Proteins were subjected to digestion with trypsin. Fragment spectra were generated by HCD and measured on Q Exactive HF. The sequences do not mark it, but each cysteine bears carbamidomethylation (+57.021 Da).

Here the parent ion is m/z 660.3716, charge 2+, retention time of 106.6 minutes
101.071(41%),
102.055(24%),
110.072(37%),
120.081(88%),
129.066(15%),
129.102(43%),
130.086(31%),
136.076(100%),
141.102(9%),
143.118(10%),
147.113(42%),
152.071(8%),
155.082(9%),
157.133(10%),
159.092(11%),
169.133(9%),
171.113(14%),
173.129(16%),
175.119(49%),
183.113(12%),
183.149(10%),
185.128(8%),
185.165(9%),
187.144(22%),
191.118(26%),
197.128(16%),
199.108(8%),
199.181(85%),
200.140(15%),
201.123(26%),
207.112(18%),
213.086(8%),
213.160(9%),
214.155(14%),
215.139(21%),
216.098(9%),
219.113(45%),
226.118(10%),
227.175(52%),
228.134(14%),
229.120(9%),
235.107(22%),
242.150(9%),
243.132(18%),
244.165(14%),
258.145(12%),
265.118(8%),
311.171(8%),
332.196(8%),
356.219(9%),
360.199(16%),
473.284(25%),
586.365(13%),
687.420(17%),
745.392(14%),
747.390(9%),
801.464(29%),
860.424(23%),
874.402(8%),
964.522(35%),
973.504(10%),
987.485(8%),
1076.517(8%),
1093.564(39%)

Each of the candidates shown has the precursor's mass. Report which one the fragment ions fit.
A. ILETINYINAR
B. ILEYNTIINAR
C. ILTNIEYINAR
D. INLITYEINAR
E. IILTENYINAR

The answer is B.

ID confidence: almost certain
Interpreted peaks: y(1) (175.119), y(3) (360.199), y(4) (473.284), y(5) (586.365), y(6) (687.420), y(7) (801.464), y(8) (964.522), y(9) (1093.564), b(2) (227.175), b(3) (356.219), a(2) (199.181), Imm-E (102.055), Imm-Y (136.076)